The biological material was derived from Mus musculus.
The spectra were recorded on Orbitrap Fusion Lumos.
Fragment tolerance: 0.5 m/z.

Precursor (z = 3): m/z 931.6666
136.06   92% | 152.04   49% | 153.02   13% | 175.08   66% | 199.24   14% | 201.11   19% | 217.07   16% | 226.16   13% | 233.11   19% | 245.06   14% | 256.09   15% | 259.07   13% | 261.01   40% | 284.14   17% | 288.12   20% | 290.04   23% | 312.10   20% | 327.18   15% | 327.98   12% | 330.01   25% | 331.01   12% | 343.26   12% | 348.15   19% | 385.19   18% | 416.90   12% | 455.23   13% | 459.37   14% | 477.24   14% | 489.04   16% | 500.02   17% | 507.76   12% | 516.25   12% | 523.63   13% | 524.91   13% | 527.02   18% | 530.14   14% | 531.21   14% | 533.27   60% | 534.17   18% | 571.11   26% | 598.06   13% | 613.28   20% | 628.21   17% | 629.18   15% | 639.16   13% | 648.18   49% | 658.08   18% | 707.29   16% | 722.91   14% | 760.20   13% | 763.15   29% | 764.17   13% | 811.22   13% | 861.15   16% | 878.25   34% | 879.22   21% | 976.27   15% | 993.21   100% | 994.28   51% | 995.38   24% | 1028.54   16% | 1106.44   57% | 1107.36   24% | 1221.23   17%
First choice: MESEAGADDS[Phospho]AEEGDLLDDDDNEDR (confidence 0.90); alternatively MES[Phospho]EAGADDSAEEGDLLDDDDNEDR (confidence 0.05)
Modified residues: phosphorylation on S10; Elemental formula: C103H158N29O58PS; Precursor error: +0.6 ppm; Matched intensity: 49%; Bonds covered: 11 of 24; Source protein: Heterogeneous nuclear ribonucleoproteins C1/C2 (Hnrnpc, Q9Z204); Location: 259-283; Observed mass: 2791.978 Da
What each peak is (top candidate):
ion	m/z
y1	175.08
y2	290.04
y4	533.27
y5	648.18
y6	763.15
y7	878.25
y8	993.21
y9	1106.44
b2	261.01
b3	348.15
b4	477.24
y8-NH3	976.27
b3-H2O	330.01
b5-H2O	530.14
b12-H2O 2+	628.21
a2	233.11
y15 2+ or y7-NH3	861.15
y4 isotope	534.17
y6 isotope	764.17
y7 isotope	879.22
y8 isotope	994.28
y9 isotope	1107.36